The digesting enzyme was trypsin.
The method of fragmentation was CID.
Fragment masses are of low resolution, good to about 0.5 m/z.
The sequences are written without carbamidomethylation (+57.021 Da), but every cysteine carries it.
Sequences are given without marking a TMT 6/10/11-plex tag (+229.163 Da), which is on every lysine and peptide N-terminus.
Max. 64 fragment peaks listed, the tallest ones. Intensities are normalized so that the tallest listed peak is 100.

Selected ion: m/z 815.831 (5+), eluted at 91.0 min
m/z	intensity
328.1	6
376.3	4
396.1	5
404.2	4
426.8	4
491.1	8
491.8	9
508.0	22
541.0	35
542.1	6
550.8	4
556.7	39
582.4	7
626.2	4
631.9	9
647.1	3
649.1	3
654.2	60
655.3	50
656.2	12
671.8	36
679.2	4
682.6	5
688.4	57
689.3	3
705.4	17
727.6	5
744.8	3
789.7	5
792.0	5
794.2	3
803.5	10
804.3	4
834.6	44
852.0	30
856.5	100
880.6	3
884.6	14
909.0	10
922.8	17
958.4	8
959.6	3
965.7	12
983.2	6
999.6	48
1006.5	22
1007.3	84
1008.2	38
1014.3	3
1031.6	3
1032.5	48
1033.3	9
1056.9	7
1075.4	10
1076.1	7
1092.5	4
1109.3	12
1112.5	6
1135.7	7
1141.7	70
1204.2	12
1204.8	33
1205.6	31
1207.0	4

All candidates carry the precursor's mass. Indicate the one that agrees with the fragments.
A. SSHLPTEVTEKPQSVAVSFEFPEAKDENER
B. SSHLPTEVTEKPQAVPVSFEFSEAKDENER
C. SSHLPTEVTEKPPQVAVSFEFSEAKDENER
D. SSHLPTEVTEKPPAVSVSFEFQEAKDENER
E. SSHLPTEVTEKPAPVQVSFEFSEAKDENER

B
Matched b and y ion counts: 22 for A, 31 for B, 24 for C, 21 for D and 24 for E.

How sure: 0.99
Assignments: b2 at 404.2; b7^2 at 491.1; b3 at 541.0; b3 13C at 542.1; b4 at 654.2; y15^3 at 671.8; b15^3 at 688.4; y19^3 at 803.5; b11^2 at 834.6; y13^2 at 909.0; y14^2 at 958.4; y21^3 at 965.7; y15^2 at 1007.3; b15^2 or y23^3 at 1032.5; y24^3 at 1075.4; y19^2 at 1204.8